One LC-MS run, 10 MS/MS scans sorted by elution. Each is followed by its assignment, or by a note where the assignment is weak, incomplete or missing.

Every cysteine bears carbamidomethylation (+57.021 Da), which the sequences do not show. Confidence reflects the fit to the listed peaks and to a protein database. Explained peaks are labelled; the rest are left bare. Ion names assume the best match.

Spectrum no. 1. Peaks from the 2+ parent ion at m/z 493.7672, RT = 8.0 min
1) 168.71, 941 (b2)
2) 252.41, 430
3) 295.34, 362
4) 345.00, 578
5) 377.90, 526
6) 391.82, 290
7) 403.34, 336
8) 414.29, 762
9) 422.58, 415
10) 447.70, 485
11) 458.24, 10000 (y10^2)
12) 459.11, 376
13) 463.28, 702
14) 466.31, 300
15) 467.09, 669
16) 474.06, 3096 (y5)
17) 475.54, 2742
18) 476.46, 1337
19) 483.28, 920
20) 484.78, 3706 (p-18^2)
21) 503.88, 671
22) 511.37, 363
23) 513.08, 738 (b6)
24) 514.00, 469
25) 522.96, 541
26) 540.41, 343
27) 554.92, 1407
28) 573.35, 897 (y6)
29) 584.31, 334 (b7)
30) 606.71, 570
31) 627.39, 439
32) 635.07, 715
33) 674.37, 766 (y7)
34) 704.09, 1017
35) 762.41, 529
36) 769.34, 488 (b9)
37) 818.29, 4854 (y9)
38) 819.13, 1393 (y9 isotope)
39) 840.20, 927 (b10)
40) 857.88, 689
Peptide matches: {"APGSTVAGQAK": "99%"}
Mass error: +0.6 ppm | Taxon: Trichococcus patagoniensis | Residues the ladder does not order: G3-S4, G8-Q9

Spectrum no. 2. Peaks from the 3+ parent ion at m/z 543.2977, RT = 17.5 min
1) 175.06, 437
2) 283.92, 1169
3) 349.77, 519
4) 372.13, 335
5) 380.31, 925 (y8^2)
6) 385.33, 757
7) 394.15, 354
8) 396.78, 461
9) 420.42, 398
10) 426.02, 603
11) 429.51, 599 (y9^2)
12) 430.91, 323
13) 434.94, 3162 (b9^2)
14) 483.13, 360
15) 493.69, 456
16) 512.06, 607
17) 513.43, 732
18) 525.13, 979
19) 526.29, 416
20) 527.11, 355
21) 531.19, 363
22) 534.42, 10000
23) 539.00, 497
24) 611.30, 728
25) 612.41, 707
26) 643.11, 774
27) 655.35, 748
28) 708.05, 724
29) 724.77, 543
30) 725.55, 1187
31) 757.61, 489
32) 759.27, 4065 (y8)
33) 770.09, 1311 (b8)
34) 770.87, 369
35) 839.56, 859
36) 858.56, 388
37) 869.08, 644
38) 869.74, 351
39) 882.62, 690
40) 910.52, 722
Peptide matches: {"ARAAAESIVPNTTGAAK": "60%"}

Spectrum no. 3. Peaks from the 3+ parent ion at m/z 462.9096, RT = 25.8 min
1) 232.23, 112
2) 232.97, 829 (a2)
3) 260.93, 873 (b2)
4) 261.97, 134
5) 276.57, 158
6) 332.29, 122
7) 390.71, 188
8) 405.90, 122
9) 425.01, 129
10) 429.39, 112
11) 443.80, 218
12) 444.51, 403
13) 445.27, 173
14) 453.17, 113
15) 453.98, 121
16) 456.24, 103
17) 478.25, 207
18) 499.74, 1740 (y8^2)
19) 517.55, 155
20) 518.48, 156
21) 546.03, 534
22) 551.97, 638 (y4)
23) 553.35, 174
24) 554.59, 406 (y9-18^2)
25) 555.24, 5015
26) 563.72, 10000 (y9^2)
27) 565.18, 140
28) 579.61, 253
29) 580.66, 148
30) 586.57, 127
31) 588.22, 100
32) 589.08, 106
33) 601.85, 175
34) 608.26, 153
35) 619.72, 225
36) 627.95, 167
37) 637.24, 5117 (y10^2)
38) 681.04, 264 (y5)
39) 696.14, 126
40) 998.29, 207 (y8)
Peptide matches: {"LFQSMVENYKK": "99%"}
Mass error: +4.1 ppm | Taxon: Trichococcus patagoniensis | Residues the ladder does not order: S4-V6, N8-K11

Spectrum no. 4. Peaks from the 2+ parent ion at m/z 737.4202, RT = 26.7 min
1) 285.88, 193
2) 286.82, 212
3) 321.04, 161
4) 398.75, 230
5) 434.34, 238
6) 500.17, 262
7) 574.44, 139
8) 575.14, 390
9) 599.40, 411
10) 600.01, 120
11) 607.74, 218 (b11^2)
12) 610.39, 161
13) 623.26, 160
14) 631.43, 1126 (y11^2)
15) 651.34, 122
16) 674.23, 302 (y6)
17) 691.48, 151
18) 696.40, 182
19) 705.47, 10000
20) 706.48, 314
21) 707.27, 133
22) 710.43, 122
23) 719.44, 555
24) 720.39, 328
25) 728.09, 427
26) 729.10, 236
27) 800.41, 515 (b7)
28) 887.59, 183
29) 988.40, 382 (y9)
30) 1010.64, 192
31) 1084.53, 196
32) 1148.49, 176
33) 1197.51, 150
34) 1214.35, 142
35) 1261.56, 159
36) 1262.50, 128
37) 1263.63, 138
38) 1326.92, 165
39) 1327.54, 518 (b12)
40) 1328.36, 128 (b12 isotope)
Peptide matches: {"IVLCTGRPLM[+15.9949]GIK": "99%"}
Mass error: +3.5 ppm | Taxon: Trichococcus patagoniensis | Residues the ladder does not order: I1-V2, L3-C4, T5-R7, P8-G11

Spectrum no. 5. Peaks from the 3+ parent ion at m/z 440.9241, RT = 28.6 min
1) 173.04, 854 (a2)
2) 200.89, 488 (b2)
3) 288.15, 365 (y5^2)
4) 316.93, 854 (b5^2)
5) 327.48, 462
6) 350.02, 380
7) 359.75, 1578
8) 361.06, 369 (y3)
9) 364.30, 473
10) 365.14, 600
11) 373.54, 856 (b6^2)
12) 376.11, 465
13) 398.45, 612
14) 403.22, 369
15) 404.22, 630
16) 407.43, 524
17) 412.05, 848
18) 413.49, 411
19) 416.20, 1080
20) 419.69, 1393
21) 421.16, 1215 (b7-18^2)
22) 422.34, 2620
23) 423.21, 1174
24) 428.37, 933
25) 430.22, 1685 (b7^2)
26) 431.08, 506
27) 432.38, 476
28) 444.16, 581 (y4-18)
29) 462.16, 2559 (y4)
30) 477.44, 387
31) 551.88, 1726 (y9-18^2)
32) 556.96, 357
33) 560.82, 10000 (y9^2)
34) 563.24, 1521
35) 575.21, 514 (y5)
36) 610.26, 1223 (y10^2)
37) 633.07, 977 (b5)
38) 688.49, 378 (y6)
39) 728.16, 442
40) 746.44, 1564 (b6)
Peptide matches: {"TVREM[+15.9949]LLTLTK": "99%"}
Mass error: +1.7 ppm | Taxon: Trichococcus patagoniensis | Residues the ladder does not order: R3-M5, L9-K11

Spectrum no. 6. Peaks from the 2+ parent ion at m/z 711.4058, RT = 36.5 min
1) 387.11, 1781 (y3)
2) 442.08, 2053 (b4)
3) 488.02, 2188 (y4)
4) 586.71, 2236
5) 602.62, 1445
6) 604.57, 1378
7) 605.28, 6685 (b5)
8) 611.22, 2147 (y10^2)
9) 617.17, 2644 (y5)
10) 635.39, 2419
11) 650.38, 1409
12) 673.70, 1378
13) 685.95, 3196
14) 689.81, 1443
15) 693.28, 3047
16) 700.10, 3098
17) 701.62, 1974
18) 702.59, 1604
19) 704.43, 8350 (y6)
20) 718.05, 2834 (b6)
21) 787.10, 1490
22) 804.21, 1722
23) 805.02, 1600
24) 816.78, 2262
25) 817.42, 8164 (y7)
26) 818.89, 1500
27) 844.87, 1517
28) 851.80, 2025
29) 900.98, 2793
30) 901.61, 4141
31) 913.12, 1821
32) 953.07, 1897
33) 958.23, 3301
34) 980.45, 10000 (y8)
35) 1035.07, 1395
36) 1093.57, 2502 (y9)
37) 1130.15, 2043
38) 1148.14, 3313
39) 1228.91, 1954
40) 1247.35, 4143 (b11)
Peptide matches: {"ISQLYISETLVR": "99%"}
Mass error: +3.1 ppm | Taxon: Trichococcus patagoniensis | Residues the ladder does not order: I1-S2, L10-V11

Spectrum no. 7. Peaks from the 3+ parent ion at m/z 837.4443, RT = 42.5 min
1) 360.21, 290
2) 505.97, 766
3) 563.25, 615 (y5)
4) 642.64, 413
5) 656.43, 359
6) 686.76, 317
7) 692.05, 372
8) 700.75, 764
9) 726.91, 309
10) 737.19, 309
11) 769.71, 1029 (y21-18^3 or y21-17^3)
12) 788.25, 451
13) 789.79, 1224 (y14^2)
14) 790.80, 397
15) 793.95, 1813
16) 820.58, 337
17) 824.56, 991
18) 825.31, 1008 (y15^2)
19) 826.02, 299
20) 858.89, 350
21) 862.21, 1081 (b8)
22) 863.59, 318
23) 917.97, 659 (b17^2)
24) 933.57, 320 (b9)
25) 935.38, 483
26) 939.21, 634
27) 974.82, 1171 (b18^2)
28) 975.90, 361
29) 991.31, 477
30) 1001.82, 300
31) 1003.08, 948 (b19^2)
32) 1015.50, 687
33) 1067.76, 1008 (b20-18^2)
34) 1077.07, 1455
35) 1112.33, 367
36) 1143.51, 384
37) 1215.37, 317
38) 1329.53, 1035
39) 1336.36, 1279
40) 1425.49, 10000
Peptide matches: {"GEKLTIGYAPQQISSFNIGFPSR": "90%"}
Mass error: +5.8 ppm | Taxon: Trichococcus patagoniensis | Residues the ladder does not order: G1-Y8, P10-N17, F20-R23

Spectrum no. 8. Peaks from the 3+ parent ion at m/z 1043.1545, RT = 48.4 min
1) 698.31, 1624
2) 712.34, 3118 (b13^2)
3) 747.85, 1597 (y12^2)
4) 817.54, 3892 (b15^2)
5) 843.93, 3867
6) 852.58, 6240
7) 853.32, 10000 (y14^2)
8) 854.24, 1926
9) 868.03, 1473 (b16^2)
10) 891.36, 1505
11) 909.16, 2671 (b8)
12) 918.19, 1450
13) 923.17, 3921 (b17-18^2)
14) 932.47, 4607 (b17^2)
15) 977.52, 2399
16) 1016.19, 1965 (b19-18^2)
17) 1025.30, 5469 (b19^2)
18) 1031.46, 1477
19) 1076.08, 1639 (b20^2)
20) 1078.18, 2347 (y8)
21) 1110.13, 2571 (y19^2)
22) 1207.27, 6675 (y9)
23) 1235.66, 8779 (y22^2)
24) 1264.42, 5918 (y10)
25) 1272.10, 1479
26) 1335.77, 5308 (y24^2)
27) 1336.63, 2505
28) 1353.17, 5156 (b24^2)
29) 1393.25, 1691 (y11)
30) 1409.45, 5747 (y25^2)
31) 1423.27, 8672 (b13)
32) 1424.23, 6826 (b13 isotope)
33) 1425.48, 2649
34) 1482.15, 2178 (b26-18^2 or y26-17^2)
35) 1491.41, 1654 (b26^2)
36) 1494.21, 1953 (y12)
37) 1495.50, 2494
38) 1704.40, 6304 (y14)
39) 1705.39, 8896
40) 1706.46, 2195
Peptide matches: {"M[+15.9949]YFSIGGHPGFNVPLTEGETFEDYYIK": "99%"}
Mass error: +3.1 ppm | Taxon: Trichococcus patagoniensis | Residues the ladder does not order: M1-Y2, S4-I5, G6-H8, P9-V13, P14-L15, F21-Y24, Y25-I26

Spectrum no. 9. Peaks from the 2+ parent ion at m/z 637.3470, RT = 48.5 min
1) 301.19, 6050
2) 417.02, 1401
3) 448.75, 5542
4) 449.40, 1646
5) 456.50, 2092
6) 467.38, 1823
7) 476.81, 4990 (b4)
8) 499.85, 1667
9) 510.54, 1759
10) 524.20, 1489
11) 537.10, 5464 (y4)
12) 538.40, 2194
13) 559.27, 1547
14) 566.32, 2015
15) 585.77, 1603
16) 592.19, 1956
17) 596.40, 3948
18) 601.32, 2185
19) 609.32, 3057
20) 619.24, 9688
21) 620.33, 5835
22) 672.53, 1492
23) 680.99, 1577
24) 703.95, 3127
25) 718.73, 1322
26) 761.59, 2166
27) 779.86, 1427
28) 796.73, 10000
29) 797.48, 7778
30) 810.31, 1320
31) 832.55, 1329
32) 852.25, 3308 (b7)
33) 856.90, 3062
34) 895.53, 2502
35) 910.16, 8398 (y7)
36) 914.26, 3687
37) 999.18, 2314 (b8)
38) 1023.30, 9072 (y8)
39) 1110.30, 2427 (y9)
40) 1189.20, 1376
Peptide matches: {"YSLIFIDFQK": "99%"}
Mass error: +3.2 ppm | Taxon: Trichococcus patagoniensis | Residues the ladder does not order: F5-I6, Q9-K10

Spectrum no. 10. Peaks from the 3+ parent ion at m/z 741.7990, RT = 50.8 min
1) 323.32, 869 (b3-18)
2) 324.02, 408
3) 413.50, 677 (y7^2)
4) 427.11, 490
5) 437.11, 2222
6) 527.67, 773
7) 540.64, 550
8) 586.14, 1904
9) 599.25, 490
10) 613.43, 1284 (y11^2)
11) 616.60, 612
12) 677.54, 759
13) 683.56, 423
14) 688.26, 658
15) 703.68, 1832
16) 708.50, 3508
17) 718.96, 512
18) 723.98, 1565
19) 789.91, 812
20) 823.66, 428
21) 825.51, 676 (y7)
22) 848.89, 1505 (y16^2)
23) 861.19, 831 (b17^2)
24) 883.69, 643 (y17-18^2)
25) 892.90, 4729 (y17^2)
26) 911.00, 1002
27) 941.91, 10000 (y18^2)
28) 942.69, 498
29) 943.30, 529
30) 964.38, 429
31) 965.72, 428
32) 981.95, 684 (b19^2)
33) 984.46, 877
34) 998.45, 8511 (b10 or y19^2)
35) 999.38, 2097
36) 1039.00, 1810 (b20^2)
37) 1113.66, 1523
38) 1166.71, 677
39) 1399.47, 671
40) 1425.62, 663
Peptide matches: {"VKIVSSIASLIGETPIIKLNK": "90%"}
Mass error: +6.2 ppm | Taxon: Trichococcus patagoniensis | Residues the ladder does not order: V1-I3, S6-L10, I11-T14, P15-I17, K18-L19

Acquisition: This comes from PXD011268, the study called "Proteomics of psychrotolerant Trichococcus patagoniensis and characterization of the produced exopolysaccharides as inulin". Sample from Trichococcus patagoniensis. The enzyme used for digestion was trypsin. MS/MS on LTQ Orbitrap, fragmentation by CID. Fragment masses are of low resolution, good to about 0.5 m/z.